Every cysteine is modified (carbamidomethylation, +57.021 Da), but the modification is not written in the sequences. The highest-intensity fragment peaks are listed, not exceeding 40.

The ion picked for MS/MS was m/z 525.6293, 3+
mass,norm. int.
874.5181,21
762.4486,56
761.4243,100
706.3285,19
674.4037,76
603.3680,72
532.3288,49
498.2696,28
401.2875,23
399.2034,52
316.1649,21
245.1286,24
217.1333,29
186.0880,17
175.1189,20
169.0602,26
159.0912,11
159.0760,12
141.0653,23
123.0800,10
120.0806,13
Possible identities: {"ANPFATVLSAAMLLR": "very strong, 99%"}
Mods: none | Formula: C71H119N19O19S | Calculated monoisotopic mass: 1573.8650 Da | Error: +0.7 ppm | Bond coverage: 7 of 14 | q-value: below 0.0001 | Measured neutral mass: 1573.866 Da | Order not fixed by the main ion series: A1-N2, P3-V7, L8-S9
Fragment ions:
120.08 → Imm-F
141.07 → SA-H2O internal
159.08 → SA internal
169.06 → b2-NH3
175.12 → y1
186.09 → b2
217.13 → PF-CO internal
245.13 → PF internal
316.16 → PFA internal
401.29 → y3
532.33 → y4
603.37 → y5
674.40 → y6
874.52 → y8

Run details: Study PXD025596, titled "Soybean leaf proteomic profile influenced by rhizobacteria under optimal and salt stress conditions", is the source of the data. Species: Glycine max. Conditions of this sample: material: leaf; setting: growth chamber, vermiculite; time: 28 days after planting. Digest: trypsin. Measurements were performed with Q Exactive HF as the instrument.